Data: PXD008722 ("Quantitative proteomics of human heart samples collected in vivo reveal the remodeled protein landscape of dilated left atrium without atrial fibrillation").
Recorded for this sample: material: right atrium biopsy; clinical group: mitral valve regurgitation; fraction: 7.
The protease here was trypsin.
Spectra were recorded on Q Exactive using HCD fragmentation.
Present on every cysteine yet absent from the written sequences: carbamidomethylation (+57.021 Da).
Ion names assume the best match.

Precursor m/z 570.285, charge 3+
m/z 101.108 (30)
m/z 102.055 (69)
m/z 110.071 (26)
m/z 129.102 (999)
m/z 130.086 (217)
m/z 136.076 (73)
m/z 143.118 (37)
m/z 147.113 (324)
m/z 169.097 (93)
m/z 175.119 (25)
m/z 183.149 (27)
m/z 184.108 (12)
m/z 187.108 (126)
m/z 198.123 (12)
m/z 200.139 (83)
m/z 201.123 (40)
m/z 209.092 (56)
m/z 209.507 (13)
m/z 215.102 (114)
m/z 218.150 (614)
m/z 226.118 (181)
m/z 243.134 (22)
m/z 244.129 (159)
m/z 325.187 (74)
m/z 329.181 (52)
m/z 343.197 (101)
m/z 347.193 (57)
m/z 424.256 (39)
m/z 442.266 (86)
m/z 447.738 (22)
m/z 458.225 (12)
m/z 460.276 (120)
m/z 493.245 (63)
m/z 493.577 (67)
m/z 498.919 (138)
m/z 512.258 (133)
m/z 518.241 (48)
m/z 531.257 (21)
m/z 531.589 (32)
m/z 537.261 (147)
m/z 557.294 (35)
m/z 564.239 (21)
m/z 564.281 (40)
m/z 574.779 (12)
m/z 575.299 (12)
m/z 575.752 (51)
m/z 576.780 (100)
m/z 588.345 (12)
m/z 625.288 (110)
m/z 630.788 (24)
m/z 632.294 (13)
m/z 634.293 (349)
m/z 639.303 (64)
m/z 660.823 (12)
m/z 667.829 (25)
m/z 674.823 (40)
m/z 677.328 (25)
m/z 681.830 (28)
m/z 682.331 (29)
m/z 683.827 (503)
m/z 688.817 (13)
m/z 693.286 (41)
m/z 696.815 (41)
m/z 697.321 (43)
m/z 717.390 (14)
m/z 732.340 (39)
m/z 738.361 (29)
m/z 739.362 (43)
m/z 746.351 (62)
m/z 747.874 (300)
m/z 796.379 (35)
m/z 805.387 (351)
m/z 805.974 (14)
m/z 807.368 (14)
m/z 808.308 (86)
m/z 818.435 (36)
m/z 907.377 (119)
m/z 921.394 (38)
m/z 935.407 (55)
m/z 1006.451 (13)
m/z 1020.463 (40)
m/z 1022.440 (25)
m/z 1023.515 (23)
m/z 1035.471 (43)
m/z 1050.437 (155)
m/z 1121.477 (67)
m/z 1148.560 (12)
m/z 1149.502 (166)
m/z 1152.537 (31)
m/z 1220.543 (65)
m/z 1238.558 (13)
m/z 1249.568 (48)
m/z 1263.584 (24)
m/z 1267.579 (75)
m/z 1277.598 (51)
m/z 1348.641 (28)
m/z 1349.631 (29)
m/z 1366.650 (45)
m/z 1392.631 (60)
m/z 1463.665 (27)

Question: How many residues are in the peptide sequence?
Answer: 14 residues long.

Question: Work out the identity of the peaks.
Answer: 101.108 (immonium K), 102.055 (immonium E), 129.102 (y1-H2O+), 130.086 (y1-NH3+), 136.076 (immonium Y), 147.113 (y1+), 187.108 (a2+), 200.139 (y2-H2O+), 201.123 (y2-NH3+), 215.102 (b2+), 218.150 (y2+), 243.134 (IE internal), 244.129 (DK internal), 325.187 (b3-H2O+), 329.181 (y3-H2O+), 343.197 (b3+), 347.193 (y3+), 424.256 (b4-H2O+), 442.266 (b4+), 447.738 (y7++), 458.225 (DKVD internal), 460.276 (y4+), 498.919 (y12+++), 512.258 (y8++), 537.261 (y13+++), 557.294 (b5+), 564.239 (ERYD internal), 564.281 (precursor-H2O+++), 575.299 (y5+), 576.780 (y9++), 625.288 (b10++), 634.293 (y10++), 674.823 (y11-H2O++), 681.830 (b11++), 682.331 (b11++ iso1), 683.827 (y11++), 738.361 (y6+), 739.362 (y12-NH3++), 746.351 (b12++), 747.874 (y12++), 796.379 (y13-H2O++), 805.387 (y13++), 1023.515 (y8+), 1249.568 (b10+), 1267.579 (y10+), 1348.641 (y11-H2O+), 1349.631 (y11-NH3+), 1366.650 (y11+)

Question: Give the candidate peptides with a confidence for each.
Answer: VDKVDEERYDIEAK
Posterior probability: 99%